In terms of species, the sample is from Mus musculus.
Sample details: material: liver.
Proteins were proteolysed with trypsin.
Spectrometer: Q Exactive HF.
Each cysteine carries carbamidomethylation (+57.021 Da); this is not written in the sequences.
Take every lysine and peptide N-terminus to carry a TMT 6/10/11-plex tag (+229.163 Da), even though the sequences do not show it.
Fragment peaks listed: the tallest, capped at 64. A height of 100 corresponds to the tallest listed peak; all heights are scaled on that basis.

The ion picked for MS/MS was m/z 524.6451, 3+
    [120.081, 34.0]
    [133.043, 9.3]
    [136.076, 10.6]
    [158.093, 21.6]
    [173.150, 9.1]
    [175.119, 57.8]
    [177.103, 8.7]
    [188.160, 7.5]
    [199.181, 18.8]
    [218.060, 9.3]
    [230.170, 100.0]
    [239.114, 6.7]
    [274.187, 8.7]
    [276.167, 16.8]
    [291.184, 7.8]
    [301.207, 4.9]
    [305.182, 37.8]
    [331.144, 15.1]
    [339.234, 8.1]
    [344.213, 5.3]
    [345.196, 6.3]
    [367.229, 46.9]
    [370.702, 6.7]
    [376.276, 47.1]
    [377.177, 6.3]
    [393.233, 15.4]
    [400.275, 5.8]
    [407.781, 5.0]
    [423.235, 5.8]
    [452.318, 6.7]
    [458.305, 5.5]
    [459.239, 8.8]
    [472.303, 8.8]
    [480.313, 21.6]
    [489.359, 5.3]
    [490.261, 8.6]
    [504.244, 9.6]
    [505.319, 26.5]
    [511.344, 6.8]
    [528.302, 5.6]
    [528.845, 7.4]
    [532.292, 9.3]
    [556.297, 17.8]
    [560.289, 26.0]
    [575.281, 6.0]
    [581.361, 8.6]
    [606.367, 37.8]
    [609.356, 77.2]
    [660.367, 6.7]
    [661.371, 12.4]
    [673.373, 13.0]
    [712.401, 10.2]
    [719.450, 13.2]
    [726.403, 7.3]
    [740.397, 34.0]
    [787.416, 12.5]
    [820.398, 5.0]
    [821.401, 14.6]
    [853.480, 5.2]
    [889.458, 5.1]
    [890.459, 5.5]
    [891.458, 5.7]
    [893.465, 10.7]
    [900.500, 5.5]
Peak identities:
cleaved tag: 230.170
b3^2: 305.182
a1: 339.234
b1: 367.229
b4^2: 370.702
y1: 376.276
a2: 452.318
b2: 480.313
y2: 505.319
a3: 581.361
y3: 606.367
b3: 609.356
a4: 712.401
y4: 719.450
b4: 740.397
b5: 853.480
Peptide candidates:
#1 HIEMILTEK | almost certain, 99%
Formula: C65[13C]8H124N14[15N]2O19S | Monoisotopic mass: 1570.9158 Da | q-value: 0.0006 | Peptide ends: one end was not made by the enzyme | Residues the ladder does not order: none